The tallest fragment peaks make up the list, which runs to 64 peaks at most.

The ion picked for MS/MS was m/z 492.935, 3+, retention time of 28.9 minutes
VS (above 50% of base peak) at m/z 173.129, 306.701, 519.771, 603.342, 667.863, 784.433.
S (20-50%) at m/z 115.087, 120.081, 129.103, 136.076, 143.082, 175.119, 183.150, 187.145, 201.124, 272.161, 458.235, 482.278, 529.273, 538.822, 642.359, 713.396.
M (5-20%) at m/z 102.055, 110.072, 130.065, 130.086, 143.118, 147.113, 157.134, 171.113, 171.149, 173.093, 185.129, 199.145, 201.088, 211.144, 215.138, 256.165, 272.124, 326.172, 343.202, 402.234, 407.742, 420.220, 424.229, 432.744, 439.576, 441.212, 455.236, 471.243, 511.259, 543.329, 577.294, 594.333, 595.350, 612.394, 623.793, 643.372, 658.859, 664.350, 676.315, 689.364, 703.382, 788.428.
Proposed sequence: AAEEIVHDLRAPR
Posterior probability: 99%
Competing matches: none in contention
Chemical formula: C63H105N21O20; Monoisotopic mass: 1475.7845 Da; Protein match: Adenylate cyclase (FRAAL0057, Q0RUJ9); Residues: 875-887; Neutral mass: 1475.783 Da; Order taken from the database: H7-D8, L9-P12
Annotated peaks: 175.12 = y1+ +R, 612.39 = y5+, 306.70 = y5++, 432.74 = y7++ +HD, 482.28 = y8++ +V, 538.82 = y9++ +I, 603.34 = y10++ +E, 667.86 = y11++ +E, 703.38 = y12++ +A, 143.08 = b2+ +AA, 272.12 = b3+ +E, 424.23 = y7-NH3++, 594.33 = y10-H2O++, 658.86 = y11-H2O++, 115.09 = a2+, 471.24 = int. EEIV, 102.06 = immonium E, 110.07 = immonium H
Probably co-isolated: SIAAIAPGER/2 at m/z 492.78, with 201.12 = b2+, 272.16 = b3+, 458.24 = y4+, 529.27 = y5+, 642.36 = y6+, 713.40 = y7+, 784.43 = y8+

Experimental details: The sample was sourced from Frankia alni ACN14a. Sample conditions: strain: ACN14a. The digesting enzyme was trypsin. Acquisition was done on Q Exactive.